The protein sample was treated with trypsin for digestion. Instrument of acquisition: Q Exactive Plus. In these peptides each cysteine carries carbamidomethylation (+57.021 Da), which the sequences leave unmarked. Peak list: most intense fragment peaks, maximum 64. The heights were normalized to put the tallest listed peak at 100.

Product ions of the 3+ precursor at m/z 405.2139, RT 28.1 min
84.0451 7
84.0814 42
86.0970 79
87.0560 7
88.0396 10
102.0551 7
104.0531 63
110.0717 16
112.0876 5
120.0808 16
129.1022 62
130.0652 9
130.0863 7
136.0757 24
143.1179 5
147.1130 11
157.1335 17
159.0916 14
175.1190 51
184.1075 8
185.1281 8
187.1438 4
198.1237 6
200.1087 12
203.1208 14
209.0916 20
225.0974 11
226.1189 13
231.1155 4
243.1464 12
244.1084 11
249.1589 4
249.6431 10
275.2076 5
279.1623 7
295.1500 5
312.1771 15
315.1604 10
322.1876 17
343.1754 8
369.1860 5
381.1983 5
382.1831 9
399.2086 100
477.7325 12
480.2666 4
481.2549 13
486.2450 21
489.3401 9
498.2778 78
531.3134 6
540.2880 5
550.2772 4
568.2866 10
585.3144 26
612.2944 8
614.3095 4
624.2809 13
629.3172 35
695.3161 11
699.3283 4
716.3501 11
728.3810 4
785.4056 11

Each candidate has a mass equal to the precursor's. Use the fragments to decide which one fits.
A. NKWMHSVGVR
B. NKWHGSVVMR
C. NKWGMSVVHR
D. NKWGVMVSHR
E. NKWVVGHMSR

D, NKWGVMVSHR.

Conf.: almost certain, 98%
Ion assignments: y1 = 175.1190, y2 = 312.1771, y3 = 399.2086, y3++ = 200.1087, y4 = 498.2778, y4++ = 249.6431, y5 = 629.3172, y5++ = 315.1604, y6 = 728.3810, y7 = 785.4056, b2 = 243.1464, b4 = 486.2450, b5 = 585.3144, b6 = 716.3501, y2-NH3 = 295.1500, y3-H2O = 381.1983, y3-NH3 = 382.1831, y4-H2O = 480.2666, y4-NH3 = 481.2549, y5-NH3 = 612.2944, y8-NH3++ = 477.7325, b2-NH3 = 226.1189, b5-NH3 = 568.2866, b6-NH3 = 699.3283, a1 = 87.0560, int VM-CO = 203.1208, int SH = 225.0974, int VM = 231.1155, int WG = 244.1084, int WGV = 343.1754, imm K-NH3 = 84.0814, imm M = 104.0531, imm H = 110.0717, imm R-NH3 = 112.0876, imm W = 159.0916